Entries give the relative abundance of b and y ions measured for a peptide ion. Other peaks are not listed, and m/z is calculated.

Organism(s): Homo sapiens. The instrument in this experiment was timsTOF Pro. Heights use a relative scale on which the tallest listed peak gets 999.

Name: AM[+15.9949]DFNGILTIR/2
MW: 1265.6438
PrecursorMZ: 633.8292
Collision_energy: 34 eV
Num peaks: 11
288.203 449 y2
334.107 399 b3
389.251 399 y3
481.175 368 b4
502.335 424 y4
615.419 540 y5
652.240 419 b6
672.440 666 y6
786.483 999 y7
933.552 55 y8
1048.579 565 y9

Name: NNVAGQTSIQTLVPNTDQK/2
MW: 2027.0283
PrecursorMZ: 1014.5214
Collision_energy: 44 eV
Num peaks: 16
229.093 606 b2
275.171 398 y2
399.199 473 b4
584.279 355 b6
605.289 284 y5
685.326 431 b7
702.342 478 y6
801.410 999 y7
885.442 90 b9
1013.501 350 b10
1015.542 473 y9
1143.600 241 y10
1227.633 43 b12
1256.684 260 y11
1326.701 322 b13
1700.881 360 y16

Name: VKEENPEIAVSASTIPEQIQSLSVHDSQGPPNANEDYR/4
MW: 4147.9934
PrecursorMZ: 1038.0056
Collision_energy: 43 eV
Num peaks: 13
697.352 618 b6
728.370 510 b14^2
826.394 496 b7
939.478 316 b8
1057.480 582 y19^2
1109.584 194 b10
1114.022 575 y20^2
1132.502 395 y10
1178.052 999 y21^2
1291.099 963 y23^2
1441.681 496 y26^2
1477.200 410 y27^2
1568.817 230 b15

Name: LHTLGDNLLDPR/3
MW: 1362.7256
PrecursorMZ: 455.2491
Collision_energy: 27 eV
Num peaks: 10
251.150 311 b2
272.172 999 y2
352.198 333 b3
465.282 272 b4
500.283 558 y4
522.303 562 b5
613.367 234 y5
637.330 510 b6
751.373 355 b7
864.457 203 b8

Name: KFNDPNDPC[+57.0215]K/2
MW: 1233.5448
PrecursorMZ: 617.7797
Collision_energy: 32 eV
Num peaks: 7
390.214 999 b3
404.196 118 y3
730.319 382 y6
831.363 343 b7
928.416 450 b8
959.389 284 y8
1106.457 519 y9

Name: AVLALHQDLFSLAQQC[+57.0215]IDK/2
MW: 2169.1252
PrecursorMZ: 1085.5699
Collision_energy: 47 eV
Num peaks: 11
535.254 398 y4
663.313 423 y5
733.436 762 b7
791.372 406 y6
848.462 406 b8
862.409 593 y7
961.547 838 b9
975.493 931 y8
1062.525 999 y9
1209.593 703 y10
1379.768 542 b13

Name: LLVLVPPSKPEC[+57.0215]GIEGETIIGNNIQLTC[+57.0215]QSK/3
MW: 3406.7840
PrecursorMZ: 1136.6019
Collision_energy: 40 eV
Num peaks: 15
326.244 843 b3
439.328 741 b4
522.234 531 y4
538.396 570 b5
623.282 539 y5
688.354 617 y12^2
864.424 437 y7
977.508 429 y8
1073.595 796 b20^2
1102.106 593 b21^2
1205.594 562 y10
1262.616 414 y11
1375.700 562 y12
1435.705 593 y26^2
1485.239 999 y27^2

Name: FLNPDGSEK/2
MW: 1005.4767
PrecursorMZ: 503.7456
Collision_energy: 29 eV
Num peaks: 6
261.160 418 b2
420.209 240 y4
535.236 510 y5
632.289 734 y6
746.332 999 y7
859.416 250 y8

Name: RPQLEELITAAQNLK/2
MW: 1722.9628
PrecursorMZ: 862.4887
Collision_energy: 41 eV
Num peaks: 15
374.240 701 y3
495.304 657 b4
502.298 999 y4
573.336 692 y5
644.373 605 y6
745.420 683 y7
753.389 964 b6
858.504 771 y8
866.473 876 b7
971.588 535 y9
979.557 666 b8
1080.605 430 b9
1151.642 683 b10
1222.679 184 b11
1464.781 639 b13